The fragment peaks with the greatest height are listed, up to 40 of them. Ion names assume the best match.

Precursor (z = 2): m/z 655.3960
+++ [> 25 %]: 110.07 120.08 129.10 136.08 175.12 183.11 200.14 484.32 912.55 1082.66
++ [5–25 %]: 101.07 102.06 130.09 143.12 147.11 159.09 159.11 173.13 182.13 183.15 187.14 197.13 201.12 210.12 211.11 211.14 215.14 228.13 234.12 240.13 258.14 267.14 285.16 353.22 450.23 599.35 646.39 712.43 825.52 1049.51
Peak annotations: y1 = 175.12; y4 = 484.32; y5 = 599.35; y6 = 712.43; y7 = 825.52; y8 = 912.55; y10 = 1082.66; b2 = 228.13; b3 = 285.16; b2-H2O = 210.12; b2-NH3 = 211.11; b3-H2O = 267.14; a1 = 101.07; a2 = 200.14; precursor-H2O++ = 646.39; int LS-CO = 173.13; int LS-H2O = 183.11; int PV = 197.13; int LS = 201.12; int GLS-H2O = 240.13; int GLS = 258.14
Sequences that fit:
  QVGLSLIDPVLR (99%)
Molecular formula: C59H104N16O17; Precursor mass error: +0.7 ppm; Bond coverage: 8 of 11; Precursor neutral mass: 1308.777 Da

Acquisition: Sample origin: Drosophila melanogaster. The peptides come from proteins digested with trypsin. Acquisition details: instrument Q Exactive, fragmentation HCD.